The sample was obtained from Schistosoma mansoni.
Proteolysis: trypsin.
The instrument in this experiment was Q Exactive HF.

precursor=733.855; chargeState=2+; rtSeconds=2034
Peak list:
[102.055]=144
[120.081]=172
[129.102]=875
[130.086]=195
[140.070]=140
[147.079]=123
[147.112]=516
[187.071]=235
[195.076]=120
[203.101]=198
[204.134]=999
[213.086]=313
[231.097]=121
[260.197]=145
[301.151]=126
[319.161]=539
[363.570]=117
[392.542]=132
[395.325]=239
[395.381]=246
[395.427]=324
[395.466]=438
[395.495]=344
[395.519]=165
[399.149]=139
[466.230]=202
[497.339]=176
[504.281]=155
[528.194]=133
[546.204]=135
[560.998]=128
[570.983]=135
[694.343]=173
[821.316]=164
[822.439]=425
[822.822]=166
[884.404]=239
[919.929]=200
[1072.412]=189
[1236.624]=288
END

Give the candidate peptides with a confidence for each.
ETEGEVKEVFN[+0.9840]GK - 99%

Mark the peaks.
y1+ 147.112, y2+ 204.134, y3+ 319.161, y4+ 466.230, y6+ 694.343, y7+ 822.439, y11+ 1236.624, b2+ 231.097, b5+ 546.204, y1-H2O+ 129.102, y1-NH3+ 130.086, y3-H2O+ 301.151, b2-H2O+ 213.086, b4-H2O+ 399.149, b5-H2O+ 528.194, b8-H2O+ 884.404, a1+ 102.055, a2+ 203.101, internal-EG 187.071, internal-KEVF 504.281, imm F 120.081

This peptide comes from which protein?
T-complex protein 1 subunit theta (G4VPS5), residues 226 to 238.

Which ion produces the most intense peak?
The ion observed at m/z 204.134 is y2+. It represents the last 2 residues (GK), charge 1+.

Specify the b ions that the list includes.
b2 and b5.

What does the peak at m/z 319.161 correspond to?
The m/z 319.161 peak is y3+, meaning the last 3 residues (NGK), charge 1+.